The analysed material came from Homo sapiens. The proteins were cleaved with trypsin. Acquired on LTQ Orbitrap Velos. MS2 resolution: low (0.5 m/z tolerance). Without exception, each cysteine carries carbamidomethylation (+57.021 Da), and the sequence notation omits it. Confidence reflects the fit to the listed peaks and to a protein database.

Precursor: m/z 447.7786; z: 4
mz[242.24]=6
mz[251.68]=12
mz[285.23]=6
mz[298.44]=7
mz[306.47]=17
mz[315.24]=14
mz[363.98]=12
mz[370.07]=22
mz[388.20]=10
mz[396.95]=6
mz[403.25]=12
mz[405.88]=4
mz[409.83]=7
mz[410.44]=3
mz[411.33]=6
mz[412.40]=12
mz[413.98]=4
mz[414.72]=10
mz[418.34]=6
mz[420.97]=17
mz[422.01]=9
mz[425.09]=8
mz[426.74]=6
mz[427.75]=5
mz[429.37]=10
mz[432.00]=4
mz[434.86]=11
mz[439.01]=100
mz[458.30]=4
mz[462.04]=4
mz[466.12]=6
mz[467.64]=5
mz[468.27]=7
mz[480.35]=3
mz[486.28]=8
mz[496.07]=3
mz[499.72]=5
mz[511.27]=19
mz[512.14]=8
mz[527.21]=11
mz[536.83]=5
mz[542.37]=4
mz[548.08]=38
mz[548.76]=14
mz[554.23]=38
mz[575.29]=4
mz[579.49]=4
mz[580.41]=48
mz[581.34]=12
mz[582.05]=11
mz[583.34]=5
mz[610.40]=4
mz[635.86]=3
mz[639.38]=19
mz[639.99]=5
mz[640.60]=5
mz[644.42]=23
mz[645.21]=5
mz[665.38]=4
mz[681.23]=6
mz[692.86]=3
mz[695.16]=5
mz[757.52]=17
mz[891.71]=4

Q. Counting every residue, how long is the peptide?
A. Peptide length = 15 residues.

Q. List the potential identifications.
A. RQPEAVHLLDKILKK
Confidence: confident, 99%

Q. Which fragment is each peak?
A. 580.41 -> b10^2 | 554.23 -> y9^2 | 548.08 -> b14^3 | 644.42 -> b11^2 | 370.07 -> y9^3 or y3-H2O | 511.27 -> b4 | 639.38 -> y11^2 | 757.52 -> b13^2 | 315.24 -> y5^2 | 403.25 -> y10^3 | 582.05 -> b5 | 388.20 -> y3 | 429.37 -> y7^2 | 512.14 -> b4+i | 409.83 -> b7^2 | 681.23 -> b6 | 285.23 -> b2

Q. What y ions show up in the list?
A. y3, y5, y7, y9, y10 and y11.